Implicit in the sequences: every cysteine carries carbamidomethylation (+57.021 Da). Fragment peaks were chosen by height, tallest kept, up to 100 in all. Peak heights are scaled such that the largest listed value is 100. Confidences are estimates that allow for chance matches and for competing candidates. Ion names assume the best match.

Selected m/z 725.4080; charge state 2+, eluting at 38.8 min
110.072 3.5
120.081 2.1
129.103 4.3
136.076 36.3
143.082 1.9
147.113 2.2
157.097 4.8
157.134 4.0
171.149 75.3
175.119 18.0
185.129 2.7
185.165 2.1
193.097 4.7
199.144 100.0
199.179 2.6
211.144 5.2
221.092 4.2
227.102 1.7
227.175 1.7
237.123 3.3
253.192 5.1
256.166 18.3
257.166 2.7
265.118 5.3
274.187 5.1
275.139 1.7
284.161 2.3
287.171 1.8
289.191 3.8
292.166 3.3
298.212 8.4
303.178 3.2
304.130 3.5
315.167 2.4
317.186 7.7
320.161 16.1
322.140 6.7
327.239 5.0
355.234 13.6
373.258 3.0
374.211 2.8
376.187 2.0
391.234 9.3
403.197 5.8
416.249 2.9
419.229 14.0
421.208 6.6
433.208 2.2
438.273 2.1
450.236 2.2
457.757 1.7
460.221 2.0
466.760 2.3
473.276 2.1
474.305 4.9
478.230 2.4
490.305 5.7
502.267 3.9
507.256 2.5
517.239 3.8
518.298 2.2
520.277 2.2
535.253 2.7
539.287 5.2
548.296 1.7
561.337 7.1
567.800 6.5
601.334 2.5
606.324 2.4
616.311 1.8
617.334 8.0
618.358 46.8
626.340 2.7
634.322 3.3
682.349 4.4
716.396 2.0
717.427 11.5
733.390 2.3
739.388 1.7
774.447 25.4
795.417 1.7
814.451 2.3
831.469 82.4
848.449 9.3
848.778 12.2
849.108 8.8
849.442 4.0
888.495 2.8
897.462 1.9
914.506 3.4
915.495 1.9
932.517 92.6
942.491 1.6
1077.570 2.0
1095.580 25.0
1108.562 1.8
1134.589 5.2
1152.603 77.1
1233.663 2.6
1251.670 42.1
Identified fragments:
175.119: y1 +R
274.187: y2 +V
373.258: y3 +V
474.305: y4 +T
561.337: y5 +S
618.358: y6 +G
717.427: y7 +V
774.447: y8 +G
831.469: y9 +G
932.517: y10 +T
466.760: y10^2
1095.580: y11 +Y
548.296: y11^2
1152.603: y12 +G
1251.670: y13 +V
626.340: y13^2
199.144: b2 +VV
298.212: b3 +V
355.234: b4 +G
518.298: b5 +Y
733.390: b8 +TGG
914.506: y10-H2O
915.495: y10-NH3
457.757: y10-H2O^2
539.287: y11-H2O^2
1134.589: y12-H2O
567.800: y12-H2O^2
1233.663: y13-H2O
617.334: y13-H2O^2
601.334: b6-H2O
814.451: b9-H2O
171.149: a2
327.239: a4
490.305: a5
716.396: precursor-H2O^2
129.103: int(VG-CO)
157.097: int(VG)
193.097: int(GY-CO)
221.092: int(GY)
237.123: int(YT-CO)
256.166: int(VVG)
265.118: int(YT)
304.130: int(GYT-H2O)
315.167: int(TGGV)
320.161: int(VGY)
322.140: int(GYT)
419.229: int(VVGY)
421.208: int(VGYT)
136.076: imm Y
Putative IDs:
1. VVVGYTGGVGSTVVR [99%]
Modifications: none
Precursor mass error: +1.9 ppm
Matched intensity: 83%
Protein match: Dihydrodipicolinate reductase N-terminal domain-containing protein (FRAAL4027, Q0RIJ9)
Location: 5-19
Taxon: Frankia alni
Residues the ladder does not order: none

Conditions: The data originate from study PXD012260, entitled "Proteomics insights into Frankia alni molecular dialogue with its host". Sample origin: Frankia alni ACN14a. Sample details: strain: ACN14a. For digestion, trypsin was used. These spectra were measured on Q Exactive.